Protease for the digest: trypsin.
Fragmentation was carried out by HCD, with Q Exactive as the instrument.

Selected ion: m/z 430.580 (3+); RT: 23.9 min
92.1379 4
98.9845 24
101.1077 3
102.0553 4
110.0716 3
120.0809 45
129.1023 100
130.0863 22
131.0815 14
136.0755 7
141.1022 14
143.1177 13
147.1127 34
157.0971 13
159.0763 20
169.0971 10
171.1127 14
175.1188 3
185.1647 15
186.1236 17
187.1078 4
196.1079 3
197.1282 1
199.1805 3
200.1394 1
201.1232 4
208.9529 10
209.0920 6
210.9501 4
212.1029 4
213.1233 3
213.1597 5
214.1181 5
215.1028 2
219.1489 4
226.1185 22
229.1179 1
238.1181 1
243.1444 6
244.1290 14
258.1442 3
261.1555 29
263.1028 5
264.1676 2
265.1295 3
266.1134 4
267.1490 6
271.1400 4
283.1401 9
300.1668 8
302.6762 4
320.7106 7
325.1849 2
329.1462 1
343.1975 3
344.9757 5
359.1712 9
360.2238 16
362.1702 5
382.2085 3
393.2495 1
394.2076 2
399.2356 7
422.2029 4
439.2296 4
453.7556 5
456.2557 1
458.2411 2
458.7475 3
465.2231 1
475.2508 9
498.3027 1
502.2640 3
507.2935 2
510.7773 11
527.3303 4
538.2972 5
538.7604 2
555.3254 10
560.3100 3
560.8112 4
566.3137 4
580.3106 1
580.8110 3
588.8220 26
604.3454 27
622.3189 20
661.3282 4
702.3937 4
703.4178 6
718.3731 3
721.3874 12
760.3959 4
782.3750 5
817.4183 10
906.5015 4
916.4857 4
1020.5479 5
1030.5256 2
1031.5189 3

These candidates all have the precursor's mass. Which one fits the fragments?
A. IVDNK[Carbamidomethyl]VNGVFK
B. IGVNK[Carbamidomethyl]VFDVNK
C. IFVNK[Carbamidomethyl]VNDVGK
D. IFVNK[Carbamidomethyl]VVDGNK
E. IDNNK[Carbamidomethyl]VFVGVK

Answer: B
Matched ions (b and y): 5 for A, 14 for B, 4 for C, 5 for D and 3 for E.

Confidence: 90%
Fragment ions: y1 = 147.1127, y2 = 261.1555, y2++ = 131.0815, y3 = 360.2238, y4 = 475.2508, y5 = 622.3189, y6 = 721.3874, y7 = 906.5015, y7++ = 453.7556, y8 = 1020.5479, y8++ = 510.7773, y9++ = 560.3100, y10++ = 588.8220, b2 = 171.1127, y1-H2O = 129.1023, y1-NH3 = 130.0863, y2-H2O = 243.1444, y2-NH3 = 244.1290, y3-NH3 = 343.1975, y8-NH3++ = 502.2640, y10-NH3++ = 580.3106, b7-H2O++ = 399.2356, a2 = 143.1177, internal-GVN = 271.1400, internal-DVN = 329.1462, internal-VFD = 362.1702, internal-GVNK[Carbamidomethyl] = 456.2557, internal-VNK[Carbamidomethyl]V = 498.3027, K immonium = 101.1077, F immonium = 120.0809